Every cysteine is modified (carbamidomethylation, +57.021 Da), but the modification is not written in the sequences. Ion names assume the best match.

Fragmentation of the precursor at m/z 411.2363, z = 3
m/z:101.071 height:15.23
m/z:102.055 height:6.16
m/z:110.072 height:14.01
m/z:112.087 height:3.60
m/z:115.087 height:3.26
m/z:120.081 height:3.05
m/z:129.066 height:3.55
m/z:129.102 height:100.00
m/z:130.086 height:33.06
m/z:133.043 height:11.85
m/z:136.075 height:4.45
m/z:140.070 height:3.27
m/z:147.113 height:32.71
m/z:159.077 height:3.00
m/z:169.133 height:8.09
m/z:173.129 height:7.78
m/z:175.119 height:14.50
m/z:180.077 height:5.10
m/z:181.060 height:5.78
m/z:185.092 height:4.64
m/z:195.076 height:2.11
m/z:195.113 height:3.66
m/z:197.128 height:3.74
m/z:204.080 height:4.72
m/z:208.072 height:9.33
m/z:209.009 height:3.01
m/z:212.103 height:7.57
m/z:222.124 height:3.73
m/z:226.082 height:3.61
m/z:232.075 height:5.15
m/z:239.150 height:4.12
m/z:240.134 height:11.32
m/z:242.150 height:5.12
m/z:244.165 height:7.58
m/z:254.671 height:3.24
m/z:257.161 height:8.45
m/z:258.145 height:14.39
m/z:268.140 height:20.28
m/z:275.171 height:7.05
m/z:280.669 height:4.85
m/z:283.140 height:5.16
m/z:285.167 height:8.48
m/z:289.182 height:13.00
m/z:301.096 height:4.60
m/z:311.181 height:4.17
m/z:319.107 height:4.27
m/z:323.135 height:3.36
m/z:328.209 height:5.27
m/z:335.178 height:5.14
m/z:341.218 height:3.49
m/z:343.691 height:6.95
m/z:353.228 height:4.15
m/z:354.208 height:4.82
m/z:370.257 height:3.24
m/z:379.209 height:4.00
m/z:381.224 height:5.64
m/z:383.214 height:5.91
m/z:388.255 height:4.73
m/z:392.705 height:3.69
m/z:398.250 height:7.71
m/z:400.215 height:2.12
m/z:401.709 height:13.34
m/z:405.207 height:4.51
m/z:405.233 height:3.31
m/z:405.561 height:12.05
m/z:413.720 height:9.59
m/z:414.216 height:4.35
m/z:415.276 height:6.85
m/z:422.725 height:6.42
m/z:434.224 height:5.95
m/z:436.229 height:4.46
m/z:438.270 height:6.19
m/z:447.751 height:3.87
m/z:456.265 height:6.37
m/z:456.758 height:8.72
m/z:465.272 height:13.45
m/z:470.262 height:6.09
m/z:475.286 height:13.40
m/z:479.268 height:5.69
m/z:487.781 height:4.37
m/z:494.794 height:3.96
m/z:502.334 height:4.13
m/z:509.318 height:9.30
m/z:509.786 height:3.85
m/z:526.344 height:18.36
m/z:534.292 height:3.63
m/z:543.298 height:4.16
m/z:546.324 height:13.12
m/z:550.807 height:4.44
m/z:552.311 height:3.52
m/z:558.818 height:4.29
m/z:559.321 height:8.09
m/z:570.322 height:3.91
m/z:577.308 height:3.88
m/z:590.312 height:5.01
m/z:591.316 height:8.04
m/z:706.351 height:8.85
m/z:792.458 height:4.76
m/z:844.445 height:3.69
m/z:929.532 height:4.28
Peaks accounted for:
y(1) +K	147.11
y(2) +Q	275.17
y(3) +L	388.26
y(4) +S	475.29
y(5) +A	546.32
y(6) +C	706.35
b(2) +QR	285.17
b(3) +L	398.25
b(4) +K	526.34
b(5)^2 +C	343.69
b(6)^2 +A	379.21
b(7) +S	844.45
b(7)^2	422.73
b(8)^2 +L	479.27
b(9)^2 +Q	543.30
y(1)-18	129.10
y(1)-17	130.09
y(2)-18	257.16
y(2)-17	258.15
b(2)-17	268.14
b(3)-17	381.22
b(4)-17	509.32
b(4)-18^2	254.67
b(5)-17^2	335.18
b(7)-18^2	413.72
b(7)-17^2	414.22
b(8)-18^2	470.26
b(9)-18^2	534.29
a(1)	101.07
a(3)	370.26
precursor-18^3	405.23
precursor-17^3	405.56
internal CAS-18	301.10
internal CAS	319.11
internal ASLQ	400.22
Imm-R-17	112.09
Imm-C(cam)	133.04
Candidate: QRLKCASLQK
Conf.: very high
Cleavages seen: 8 of 9; Organism: Homo sapiens; Measured neutral mass: 1230.687 Da; Order not fixed by the main ion series: Q1-R2

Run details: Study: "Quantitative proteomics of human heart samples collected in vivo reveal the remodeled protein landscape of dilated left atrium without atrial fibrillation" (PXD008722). Sample from Homo sapiens. Sample conditions: material: right atrium biopsy; clinical group: mitral valve regurgitation; fraction: 2. For digestion, trypsin was used. Instrument = Q Exactive; fragmentation = HCD.